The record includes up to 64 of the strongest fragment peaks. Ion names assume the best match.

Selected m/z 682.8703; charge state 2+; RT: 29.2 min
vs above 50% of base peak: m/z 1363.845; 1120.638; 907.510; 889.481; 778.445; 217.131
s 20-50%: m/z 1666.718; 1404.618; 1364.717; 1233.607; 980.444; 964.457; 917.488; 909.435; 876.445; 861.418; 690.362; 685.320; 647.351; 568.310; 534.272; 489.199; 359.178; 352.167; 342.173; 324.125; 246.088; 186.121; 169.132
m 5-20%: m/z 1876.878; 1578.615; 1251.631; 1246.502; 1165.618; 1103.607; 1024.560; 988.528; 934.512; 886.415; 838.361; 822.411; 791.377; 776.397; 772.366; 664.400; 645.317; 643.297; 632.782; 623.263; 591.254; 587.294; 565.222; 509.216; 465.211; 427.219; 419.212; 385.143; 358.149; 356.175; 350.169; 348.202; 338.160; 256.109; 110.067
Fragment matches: 217.131: a2, 348.202: int(PIH), 359.178: b3, 534.272: int(PIHAD), 568.310: y5, 587.294: b5, 647.351: int(PIHADI), 778.445: y7, 889.481: y8-H2O, 907.510: y8, 917.488: b8-NH3, 934.512: b8, 988.528: b9-NH3, 1103.607: y10-NH3, 1120.638: y10, 1233.607: b11, 1251.631: y11
Peptide candidates:
1) LMNVEPIHADIL (0.99)
Molecular formula: C61H101N15O18S | Cleavages seen: 8 of 11 | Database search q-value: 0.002 | From protein: Receptor-type tyrosine-protein phosphatase C (PTPRC, P08575) | Position in protein: 627-638 | Species: Homo sapiens | Residues whose order the peaks leave open: P6-I7, A9-I11

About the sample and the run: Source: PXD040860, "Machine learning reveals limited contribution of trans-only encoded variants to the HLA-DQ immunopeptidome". This one is from Homo sapiens. The sample: run type: fraction series; strain: IHW09023; material: HLA-homozygous B lymphoblastoid cells; medium: RPMI with 15% fetal bovine serum and sodium pyruvate; extract: HLA-DQ-bound peptides (SPVL3 antibody affinity eluate); fraction: RP-HPLC fraction 23. These are peptides measured without any protease digest. MS used: TripleTOF 5600.